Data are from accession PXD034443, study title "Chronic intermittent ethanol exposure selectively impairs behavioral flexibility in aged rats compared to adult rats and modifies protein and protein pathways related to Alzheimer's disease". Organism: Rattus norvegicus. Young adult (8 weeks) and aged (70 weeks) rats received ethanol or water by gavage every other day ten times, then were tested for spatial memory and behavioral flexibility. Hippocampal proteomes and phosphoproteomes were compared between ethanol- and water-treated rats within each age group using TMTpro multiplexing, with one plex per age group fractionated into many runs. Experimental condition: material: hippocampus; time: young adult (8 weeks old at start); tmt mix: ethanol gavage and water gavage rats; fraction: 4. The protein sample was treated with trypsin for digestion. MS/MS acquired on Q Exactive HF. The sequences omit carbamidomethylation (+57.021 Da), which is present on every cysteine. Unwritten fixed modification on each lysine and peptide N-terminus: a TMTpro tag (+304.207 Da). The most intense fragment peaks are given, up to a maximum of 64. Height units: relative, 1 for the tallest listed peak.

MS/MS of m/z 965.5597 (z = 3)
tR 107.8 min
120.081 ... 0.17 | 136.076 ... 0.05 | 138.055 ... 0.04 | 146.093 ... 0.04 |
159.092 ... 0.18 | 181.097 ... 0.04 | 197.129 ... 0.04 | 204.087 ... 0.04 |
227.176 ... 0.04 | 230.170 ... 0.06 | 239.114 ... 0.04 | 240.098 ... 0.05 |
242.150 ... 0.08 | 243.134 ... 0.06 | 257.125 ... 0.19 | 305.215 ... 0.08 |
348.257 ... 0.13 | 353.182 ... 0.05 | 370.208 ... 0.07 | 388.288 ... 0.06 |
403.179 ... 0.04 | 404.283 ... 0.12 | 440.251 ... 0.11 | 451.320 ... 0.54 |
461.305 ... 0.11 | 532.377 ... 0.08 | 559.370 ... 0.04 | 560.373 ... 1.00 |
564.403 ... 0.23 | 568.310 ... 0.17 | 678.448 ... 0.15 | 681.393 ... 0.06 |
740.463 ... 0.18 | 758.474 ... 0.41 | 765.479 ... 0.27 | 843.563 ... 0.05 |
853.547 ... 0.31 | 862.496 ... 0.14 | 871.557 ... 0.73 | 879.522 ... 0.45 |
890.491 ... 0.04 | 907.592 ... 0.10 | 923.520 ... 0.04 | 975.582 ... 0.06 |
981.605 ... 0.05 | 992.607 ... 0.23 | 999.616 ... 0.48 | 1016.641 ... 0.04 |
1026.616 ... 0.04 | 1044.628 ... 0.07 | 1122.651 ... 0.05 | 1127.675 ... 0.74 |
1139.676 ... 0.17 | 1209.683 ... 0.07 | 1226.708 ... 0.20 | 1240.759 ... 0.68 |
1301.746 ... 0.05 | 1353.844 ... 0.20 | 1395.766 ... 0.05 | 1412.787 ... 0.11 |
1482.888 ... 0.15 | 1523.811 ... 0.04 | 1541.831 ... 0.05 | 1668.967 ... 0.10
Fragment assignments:
451.320	y1 +K
564.403	y2 +L
678.448	y3 +N
765.479	y4 +S
879.522	y5 +N
992.607	y6 +I
1139.676	y7 +F
1226.708	y8 +S
1412.787	y9 +W
1541.831	y10 +E
404.283	b1 +V
461.305	b2 +G
560.373	b3 +V
758.474	b5 +PT
871.557	b6 +I
999.616	b7 +Q
1127.675	b8 +Q
1240.759	b9 +L
1353.844	b10 +L
1482.888	b11 +E
1668.967	b12 +W
862.496	y5-NH3
975.582	y6-NH3
1122.651	y7-NH3
1209.683	y8-NH3
1395.766	y9-NH3
1523.811	y10-H2O
740.463	b5-H2O
853.547	b6-H2O
981.605	b7-H2O
532.377	a3
843.563	a6
197.129	internal VP
227.176	internal LL
242.150	internal IQ
243.134	internal LE
257.125	internal QQ
370.208	internal IQQ
440.251	internal PTIQ
568.310	internal PTIQQ
681.393	internal PTIQQL
120.081	immonium F
159.092	immonium W
305.215	whole tag
Candidate: VGVPTIQQLLEWSFINSNLK - 0.99
Chemical formula: C122[13C]14H218N28[15N]4O36 | Calculated mass: 2893.6563 Da | Mass error: +0.3 ppm | Matched intensity: 90% | Cleavages seen: 18 of 19 | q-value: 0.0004 | Source protein: Ubiquitin carboxyl-terminal hydrolase CYLD (Cyld, Q66H62) | Measured neutral mass: 2893.657 Da | Order taken from the database: P4-T5